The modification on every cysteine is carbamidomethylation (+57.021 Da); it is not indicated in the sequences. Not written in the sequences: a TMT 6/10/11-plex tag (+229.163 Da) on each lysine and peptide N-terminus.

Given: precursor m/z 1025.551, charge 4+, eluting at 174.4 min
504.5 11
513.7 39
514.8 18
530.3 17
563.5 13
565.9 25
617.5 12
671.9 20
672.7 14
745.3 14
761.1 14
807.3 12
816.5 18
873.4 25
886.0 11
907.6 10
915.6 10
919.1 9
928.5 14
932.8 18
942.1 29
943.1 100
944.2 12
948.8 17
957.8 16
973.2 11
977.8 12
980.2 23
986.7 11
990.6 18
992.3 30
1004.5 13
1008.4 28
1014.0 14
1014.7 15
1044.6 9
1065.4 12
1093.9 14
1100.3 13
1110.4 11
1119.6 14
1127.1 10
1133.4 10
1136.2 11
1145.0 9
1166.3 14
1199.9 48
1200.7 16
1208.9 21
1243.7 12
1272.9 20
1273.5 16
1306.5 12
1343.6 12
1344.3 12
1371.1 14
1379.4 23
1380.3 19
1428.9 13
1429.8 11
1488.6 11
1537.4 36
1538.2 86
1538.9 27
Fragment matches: 504.5 y2 | 513.7 y7++ | 563.5 y8++ | 617.5 y3 | 745.3 y4 | 816.5 y5 | 873.4 b7 | 942.1 y14++ | 957.8 b17++ | 977.8 y15++ | 1093.9 y17++ | 1243.7 b11 | 1379.4 y22++ | 1428.9 y23++ | 1537.4 b27++
Top hit: LSGDATVGEALVDVQQTMTAIQEHSYVPLAQIQK
Conf.: probable, 90%
Other candidates: nothing close
Modifications: only the fixed ones
Chemical formula: C174[13C]8H298N44[15N]2O58S
Explained intensity: 24%
Backbone bonds with an ion: 12 of 33
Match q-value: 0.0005
Protein: Linear gramicidin synthase subunit C (PAPYR_2616, A0ABQ8UQN4)
Position in protein: 10819-10852
Stretches of unproven order: L1-V7, G8-L11, D13-T17, M18-T19, I21-Y26, P28-L29, Q33-K34

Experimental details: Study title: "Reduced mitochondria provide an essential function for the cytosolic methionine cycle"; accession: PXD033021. The material is from Paratrimastix pyriformis. Enzyme: trypsin. MS/MS on Orbitrap Fusion, fragmentation by CID. Fragments were measured at unit resolution, so match them within 0.5 m/z.